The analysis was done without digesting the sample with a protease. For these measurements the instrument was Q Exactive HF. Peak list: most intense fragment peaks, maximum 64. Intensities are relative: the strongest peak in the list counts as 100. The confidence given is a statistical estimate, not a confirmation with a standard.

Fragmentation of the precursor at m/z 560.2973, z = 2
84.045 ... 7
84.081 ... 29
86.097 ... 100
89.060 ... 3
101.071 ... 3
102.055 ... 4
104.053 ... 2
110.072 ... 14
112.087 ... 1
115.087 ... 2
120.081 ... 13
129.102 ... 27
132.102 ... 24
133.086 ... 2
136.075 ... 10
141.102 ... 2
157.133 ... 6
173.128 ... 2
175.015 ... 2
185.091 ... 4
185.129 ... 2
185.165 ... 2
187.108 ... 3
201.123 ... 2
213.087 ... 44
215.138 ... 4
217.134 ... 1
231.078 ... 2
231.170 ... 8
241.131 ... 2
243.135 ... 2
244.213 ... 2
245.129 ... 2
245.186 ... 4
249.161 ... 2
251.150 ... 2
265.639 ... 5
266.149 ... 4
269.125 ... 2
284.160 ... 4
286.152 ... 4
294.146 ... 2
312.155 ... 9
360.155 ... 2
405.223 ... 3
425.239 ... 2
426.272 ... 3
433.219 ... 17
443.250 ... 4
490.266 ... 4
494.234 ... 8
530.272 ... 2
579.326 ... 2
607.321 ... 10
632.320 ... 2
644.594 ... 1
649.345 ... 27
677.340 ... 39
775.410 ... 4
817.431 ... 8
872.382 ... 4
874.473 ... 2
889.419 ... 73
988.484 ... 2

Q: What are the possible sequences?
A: REFPFPDVL
Conf.: 99%

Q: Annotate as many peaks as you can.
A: [(84.045, "immonium E-H2O"), (86.097, "immonium L/I"), (102.055, "immonium E"), (112.087, "immonium R-NH3"), (120.081, "immonium F"), (132.102, "y(1)"), (185.091, "PD-CO internal"), (213.087, "PD internal"), (217.134, "FP-CO internal"), (231.170, "y(2)"), (245.129, "FP internal"), (265.639, "b(4)²⁺"), (269.125, "b(2)-NH3"), (286.152, "b(2)"), (312.155, "PDV internal"), (360.155, "FPD internal"), (405.223, "a(3)"), (425.239, "y(4)-H2O"), (433.219, "b(3)"), (443.250, "y(4)"), (530.272, "b(4)"), (649.345, "a(5)"), (677.340, "b(5)"), (889.419, "b(7)"), (988.484, "b(8)")]